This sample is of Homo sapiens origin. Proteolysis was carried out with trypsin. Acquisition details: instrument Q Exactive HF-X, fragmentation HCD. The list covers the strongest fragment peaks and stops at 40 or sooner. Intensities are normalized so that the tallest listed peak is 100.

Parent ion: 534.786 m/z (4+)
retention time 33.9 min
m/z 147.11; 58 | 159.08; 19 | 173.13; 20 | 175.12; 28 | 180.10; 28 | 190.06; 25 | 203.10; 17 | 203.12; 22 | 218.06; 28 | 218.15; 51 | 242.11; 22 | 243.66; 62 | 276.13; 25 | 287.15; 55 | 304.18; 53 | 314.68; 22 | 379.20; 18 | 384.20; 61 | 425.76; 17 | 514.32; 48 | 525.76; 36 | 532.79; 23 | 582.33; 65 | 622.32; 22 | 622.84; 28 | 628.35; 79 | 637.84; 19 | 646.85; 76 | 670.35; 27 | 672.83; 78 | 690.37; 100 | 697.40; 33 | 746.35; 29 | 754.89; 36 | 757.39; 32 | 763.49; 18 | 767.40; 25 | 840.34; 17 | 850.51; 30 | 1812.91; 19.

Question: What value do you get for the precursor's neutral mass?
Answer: Neutral mass = 4 × (m/z − 1.00728) = 2135.115 Da.

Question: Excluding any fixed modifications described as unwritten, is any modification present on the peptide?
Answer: No, nothing to report.

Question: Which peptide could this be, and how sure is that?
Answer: FRPLNESEVNRGDKYIAK 99%

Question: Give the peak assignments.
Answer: y1 = 147.11; y2 = 218.15; y9++ = 532.79; y10++ = 582.33; y11++ = 646.85; y12++ = 690.37; y13++ = 754.89; b2 = 304.18; b5 = 628.35; b5++ = 314.68; b6 = 757.39; b6++ = 379.20; y11-H2O++ = 637.84; b2-NH3 = 287.15; b3-NH3 = 384.20